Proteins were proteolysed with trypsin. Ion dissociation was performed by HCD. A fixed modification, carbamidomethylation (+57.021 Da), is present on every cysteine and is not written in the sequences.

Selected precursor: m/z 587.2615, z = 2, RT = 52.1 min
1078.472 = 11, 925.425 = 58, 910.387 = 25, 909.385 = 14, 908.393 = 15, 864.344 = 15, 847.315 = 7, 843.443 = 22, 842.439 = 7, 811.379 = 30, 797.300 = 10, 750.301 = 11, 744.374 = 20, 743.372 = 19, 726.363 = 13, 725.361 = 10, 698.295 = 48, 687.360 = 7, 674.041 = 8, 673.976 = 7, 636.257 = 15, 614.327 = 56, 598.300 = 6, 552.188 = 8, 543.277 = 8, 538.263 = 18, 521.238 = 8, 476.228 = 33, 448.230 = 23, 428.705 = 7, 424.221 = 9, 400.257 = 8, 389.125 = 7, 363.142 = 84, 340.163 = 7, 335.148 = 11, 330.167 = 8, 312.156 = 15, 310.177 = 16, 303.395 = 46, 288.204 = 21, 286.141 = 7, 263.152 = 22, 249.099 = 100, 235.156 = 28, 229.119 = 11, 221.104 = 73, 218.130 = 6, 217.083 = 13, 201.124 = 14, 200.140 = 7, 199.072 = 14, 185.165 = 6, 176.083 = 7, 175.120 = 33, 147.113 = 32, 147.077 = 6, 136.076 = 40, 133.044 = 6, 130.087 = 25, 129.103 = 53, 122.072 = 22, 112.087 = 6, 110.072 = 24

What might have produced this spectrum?
[Gln->pyro-Glu]-QHNLCNNYK (prob. 99%)

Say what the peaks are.
imm H 110.07, y1-H2O 129.10, y1-NH3 130.09, imm C(cam) 133.04, imm Y 136.08, y1 147.11, a2 221.10, b2 249.10, y2 310.18, a3 335.15, b3 363.14, int. CNN 389.13, y3 424.22, a4 448.23, b4 476.23, y4-NH3 521.24, y4 538.26, int. CNNY 552.19, b5 636.26, y5 698.30, b6 750.30, y6 811.38, b7-NH3 847.32, b7 864.34, y7-NH3 908.39, y7 925.43
Likely co-fragmented peptide: ESIVEPNQQK, charge 2, m/z 586.30; its peaks: b2 217.08, b3 330.17, y5 614.33, y6 743.37, y7 842.44